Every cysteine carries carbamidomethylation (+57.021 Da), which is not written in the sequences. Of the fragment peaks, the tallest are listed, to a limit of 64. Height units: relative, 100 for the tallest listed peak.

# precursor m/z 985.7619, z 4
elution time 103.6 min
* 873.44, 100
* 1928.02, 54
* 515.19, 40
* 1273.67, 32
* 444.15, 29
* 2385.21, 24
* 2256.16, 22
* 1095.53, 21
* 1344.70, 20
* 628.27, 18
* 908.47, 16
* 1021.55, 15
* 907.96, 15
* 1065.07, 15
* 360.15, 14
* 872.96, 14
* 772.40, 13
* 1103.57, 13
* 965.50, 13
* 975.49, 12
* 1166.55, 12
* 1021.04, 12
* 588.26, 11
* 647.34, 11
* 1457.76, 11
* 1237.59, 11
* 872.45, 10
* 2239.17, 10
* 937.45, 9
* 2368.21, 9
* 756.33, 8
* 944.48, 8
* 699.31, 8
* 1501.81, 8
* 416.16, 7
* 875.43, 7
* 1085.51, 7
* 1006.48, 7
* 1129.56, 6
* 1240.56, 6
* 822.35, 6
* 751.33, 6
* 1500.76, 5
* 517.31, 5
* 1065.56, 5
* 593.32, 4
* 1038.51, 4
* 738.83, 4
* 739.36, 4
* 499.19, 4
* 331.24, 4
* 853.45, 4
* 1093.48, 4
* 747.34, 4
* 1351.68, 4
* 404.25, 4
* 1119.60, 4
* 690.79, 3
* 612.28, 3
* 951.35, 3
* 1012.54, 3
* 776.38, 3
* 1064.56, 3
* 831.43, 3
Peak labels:
- 647.34: y6
- 776.38: y7 +E
- 873.44: y8 +P
- 944.48: y9 +A
- 1500.76: y15
- 872.45: y17++ +SR
- 907.96: y18++ +A
- 1928.02: y19 +I
- 1021.04: y20++ +L
- 1064.56: y21++ +S
- 2256.16: y22 +Q
- 2385.21: y23 +E
- 772.40: b7
- 1006.48: b9 +YA
- 1129.56: y11-NH3
- 1012.54: y20-NH3++
- 2239.17: y22-NH3
- 1119.60: y22-H2O++
- 2368.21: y23-NH3
- 360.15: internal PFD
- 588.26: internal PFDVE
- 751.33: internal PFDVEY
Rank 1: ALPFDVEYASTTFIEQSLIASRPSLGTTAPELSNGTR, probability 0.90
Formula: C174H275N45O59 | Matched intensity: 45% | Cleavages seen: 14 of 36 | From protein: Uncharacterized protein (SMACR_03282, A0A8S9A4S7)

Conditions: Sample origin: Sordaria macrospora. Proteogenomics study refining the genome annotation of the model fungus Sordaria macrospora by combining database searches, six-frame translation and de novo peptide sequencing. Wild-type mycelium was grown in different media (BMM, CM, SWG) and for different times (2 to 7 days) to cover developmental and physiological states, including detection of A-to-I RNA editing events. Conditions of this sample: strain: R19027 (wild type); genotype: wild type; genome: PRJNA391581; material: mycelium; time: 7 days; medium: BMM liquid medium; method: trypsin digestion, pH 8. Cleavage enzyme: trypsin.